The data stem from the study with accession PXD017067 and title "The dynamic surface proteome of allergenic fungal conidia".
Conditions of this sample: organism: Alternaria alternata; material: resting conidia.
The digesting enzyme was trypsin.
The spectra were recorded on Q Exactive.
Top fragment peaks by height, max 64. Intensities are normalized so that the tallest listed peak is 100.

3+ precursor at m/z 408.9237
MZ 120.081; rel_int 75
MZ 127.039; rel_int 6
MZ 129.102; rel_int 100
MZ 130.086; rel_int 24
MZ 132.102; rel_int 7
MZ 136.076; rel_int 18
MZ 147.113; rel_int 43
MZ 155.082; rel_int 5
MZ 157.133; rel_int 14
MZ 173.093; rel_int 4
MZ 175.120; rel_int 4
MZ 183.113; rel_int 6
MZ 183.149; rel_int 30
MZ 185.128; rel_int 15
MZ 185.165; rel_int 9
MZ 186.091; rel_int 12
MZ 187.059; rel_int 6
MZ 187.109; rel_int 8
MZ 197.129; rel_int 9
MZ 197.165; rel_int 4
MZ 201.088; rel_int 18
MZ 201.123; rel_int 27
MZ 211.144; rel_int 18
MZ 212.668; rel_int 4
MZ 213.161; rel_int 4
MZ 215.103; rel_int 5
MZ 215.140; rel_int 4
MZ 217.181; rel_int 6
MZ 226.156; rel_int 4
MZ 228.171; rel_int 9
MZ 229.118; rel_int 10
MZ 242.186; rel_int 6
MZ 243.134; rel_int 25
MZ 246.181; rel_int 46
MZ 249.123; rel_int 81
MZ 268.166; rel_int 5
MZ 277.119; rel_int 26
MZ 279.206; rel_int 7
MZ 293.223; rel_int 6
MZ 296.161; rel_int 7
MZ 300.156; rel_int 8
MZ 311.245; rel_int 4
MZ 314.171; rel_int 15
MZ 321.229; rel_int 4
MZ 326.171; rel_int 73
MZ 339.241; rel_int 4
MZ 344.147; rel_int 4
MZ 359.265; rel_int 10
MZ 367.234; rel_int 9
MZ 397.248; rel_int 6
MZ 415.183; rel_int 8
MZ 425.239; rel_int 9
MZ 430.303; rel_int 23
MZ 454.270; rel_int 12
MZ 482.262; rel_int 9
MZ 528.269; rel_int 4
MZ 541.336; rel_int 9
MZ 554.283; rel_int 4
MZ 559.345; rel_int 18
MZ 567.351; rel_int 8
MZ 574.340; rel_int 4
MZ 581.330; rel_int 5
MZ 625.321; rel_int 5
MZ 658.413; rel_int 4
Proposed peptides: {"IKPLDVEAIVK": 0.99}
Elemental formula: C57H101N13O16; Precursor error: +0.3 ppm; Explained intensity: 46%; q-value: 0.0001; Specificity: one end was not made by the enzyme
Fragment assignments:
MZ 120.081; rel_int 75; id unknown
MZ 127.039; rel_int 6; id unknown
MZ 129.102; rel_int 100; id y1-H2O
MZ 130.086; rel_int 24; id y1-NH3
MZ 132.102; rel_int 7; id unknown
MZ 136.076; rel_int 18; id unknown
MZ 147.113; rel_int 43; id y1
MZ 155.082; rel_int 5; id unknown
MZ 157.133; rel_int 14; id unknown
MZ 173.093; rel_int 4; id unknown
MZ 175.120; rel_int 4; id unknown
MZ 183.113; rel_int 6; id unknown
MZ 183.149; rel_int 30; id unknown
MZ 185.128; rel_int 15; id unknown
MZ 185.165; rel_int 9; id unknown
MZ 186.091; rel_int 12; id unknown
MZ 187.059; rel_int 6; id unknown
MZ 187.109; rel_int 8; id unknown
MZ 197.129; rel_int 9; id unknown
MZ 197.165; rel_int 4; id unknown
MZ 201.088; rel_int 18; id unknown
MZ 201.123; rel_int 27; id unknown
MZ 211.144; rel_int 18; id unknown
MZ 212.668; rel_int 4; id unknown
MZ 213.161; rel_int 4; id unknown
MZ 215.103; rel_int 5; id unknown
MZ 215.140; rel_int 4; id unknown
MZ 217.181; rel_int 6; id unknown
MZ 226.156; rel_int 4; id unknown
MZ 228.171; rel_int 9; id y2-H2O
MZ 229.118; rel_int 10; id unknown
MZ 242.186; rel_int 6; id b2
MZ 243.134; rel_int 25; id unknown
MZ 246.181; rel_int 46; id y2
MZ 249.123; rel_int 81; id unknown
MZ 268.166; rel_int 5; id unknown
MZ 277.119; rel_int 26; id unknown
MZ 279.206; rel_int 7; id unknown
MZ 293.223; rel_int 6; id unknown
MZ 296.161; rel_int 7; id internal EAI-H2O
MZ 300.156; rel_int 8; id internal VEA
MZ 311.245; rel_int 4; id a3
MZ 314.171; rel_int 15; id internal EAI
MZ 321.229; rel_int 4; id b3-H2O
MZ 326.171; rel_int 73; id internal PLD
MZ 339.241; rel_int 4; id b3
MZ 344.147; rel_int 4; id internal DVE
MZ 359.265; rel_int 10; id y3
MZ 367.234; rel_int 9; id unknown
MZ 397.248; rel_int 6; id unknown
MZ 415.183; rel_int 8; id internal DVEA
MZ 425.239; rel_int 9; id b8-NH3^2
MZ 430.303; rel_int 23; id y4
MZ 454.270; rel_int 12; id unknown
MZ 482.262; rel_int 9; id unknown
MZ 528.269; rel_int 4; id unknown
MZ 541.336; rel_int 9; id y5-H2O
MZ 554.283; rel_int 4; id internal PLDVE
MZ 559.345; rel_int 18; id y5
MZ 567.351; rel_int 8; id b5
MZ 574.340; rel_int 4; id unknown
MZ 581.330; rel_int 5; id unknown
MZ 625.321; rel_int 5; id internal PLDVEA
MZ 658.413; rel_int 4; id y6